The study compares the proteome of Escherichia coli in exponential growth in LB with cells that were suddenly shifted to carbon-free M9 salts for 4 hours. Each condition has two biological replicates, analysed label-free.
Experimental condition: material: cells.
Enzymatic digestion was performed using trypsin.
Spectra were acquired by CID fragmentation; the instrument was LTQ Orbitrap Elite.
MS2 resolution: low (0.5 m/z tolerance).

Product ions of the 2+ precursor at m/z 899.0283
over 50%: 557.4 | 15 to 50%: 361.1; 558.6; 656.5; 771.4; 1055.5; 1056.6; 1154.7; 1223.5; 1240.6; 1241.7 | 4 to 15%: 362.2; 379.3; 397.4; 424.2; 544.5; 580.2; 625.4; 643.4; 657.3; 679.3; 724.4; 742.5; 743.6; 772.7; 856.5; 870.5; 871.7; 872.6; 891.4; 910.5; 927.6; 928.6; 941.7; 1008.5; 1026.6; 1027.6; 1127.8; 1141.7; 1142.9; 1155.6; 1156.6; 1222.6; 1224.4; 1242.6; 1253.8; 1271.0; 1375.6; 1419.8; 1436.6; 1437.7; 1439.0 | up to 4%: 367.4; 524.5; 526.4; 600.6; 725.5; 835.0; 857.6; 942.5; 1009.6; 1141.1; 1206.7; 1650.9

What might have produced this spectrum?
SILTEVVNAVDVPVTLK
Reliability: 99%
Alternative assignments: nothing close

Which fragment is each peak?
y3 at 361.1 | y5 at 557.4 | y6 at 656.5 | y7 at 771.4 | y8 at 870.5 | y9 at 941.7 | y10 at 1055.5 | y11 at 1154.7 | y12 at 1253.8 | b6 at 643.4 | b8 at 856.5 | b9 at 927.6 | b10 at 1026.6 | b11 at 1141.7 | b12 at 1240.6 | b14 at 1436.6 | b16 at 1650.9 | b4-H2O at 397.4 | b5-H2O at 526.4 | b6-H2O at 625.4 | b7-H2O at 724.4 | b9-NH3 at 910.5 | b10-H2O at 1008.5 | b12-H2O at 1222.6 | b12-NH3 at 1223.5 | b14-NH3 at 1419.8 | y3+i at 362.2 | b7-H2O+i at 725.5 | b8+i at 857.6 | y8+i at 871.7 | b9+i at 928.6 | y9+i at 942.5 | b10+i at 1027.6 | y10+i at 1056.6 | b11+i at 1142.9 | y11+i at 1155.6 | b12-NH3+i at 1224.4 | b12+i at 1241.7 | b14+i at 1437.7

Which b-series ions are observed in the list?
b6, b8, b9, b10, b11, b12, b14 and b16.

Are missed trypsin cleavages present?
There are none.

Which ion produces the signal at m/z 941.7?
m/z 941.7: y9, the last 9 residues (AVDVPVTLK), charge 1+.

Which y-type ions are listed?
y3, y5, y6, y7, y8, y9, y10, y11 and y12.